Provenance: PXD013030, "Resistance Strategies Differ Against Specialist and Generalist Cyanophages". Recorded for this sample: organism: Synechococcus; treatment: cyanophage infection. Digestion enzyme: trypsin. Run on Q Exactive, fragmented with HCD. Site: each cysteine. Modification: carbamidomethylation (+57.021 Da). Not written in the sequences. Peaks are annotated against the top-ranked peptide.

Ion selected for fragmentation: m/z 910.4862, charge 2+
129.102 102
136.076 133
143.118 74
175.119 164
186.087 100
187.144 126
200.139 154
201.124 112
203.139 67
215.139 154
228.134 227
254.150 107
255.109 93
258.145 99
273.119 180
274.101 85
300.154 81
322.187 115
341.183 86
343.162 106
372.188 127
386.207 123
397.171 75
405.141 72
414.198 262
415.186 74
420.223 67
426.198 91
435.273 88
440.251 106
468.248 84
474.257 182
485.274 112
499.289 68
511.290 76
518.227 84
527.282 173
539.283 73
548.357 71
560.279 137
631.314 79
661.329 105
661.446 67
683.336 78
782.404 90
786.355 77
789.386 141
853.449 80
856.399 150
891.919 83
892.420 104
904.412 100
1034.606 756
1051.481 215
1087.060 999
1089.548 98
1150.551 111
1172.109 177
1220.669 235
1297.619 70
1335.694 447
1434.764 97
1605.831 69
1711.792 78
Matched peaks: y1 (175.119), y2 (322.187), y3 (435.273), y4 (548.357), y5 (661.446), y8 (1034.606), y10 (1220.669), y11 (1335.694), y12 (1434.764), y14 (1605.831), b2 (215.139), b4 (386.207), b5 (485.274), b8 (786.355), b3-H2O (254.150), b5-NH3 (468.248), a2 (187.144), internal TGN-H2O (255.109), internal TGN (273.119), internal TGNV (372.188)
Putative peptide: LTGNVDGEPFELLIFR
Chance of being right: 99%
Molecular formula: C84H130N20O25; Calculated mass: 1818.9516 Da; Precursor mass error: +3.4 ppm; Bond coverage: 10 of 15; Observed mass: 1818.958 Da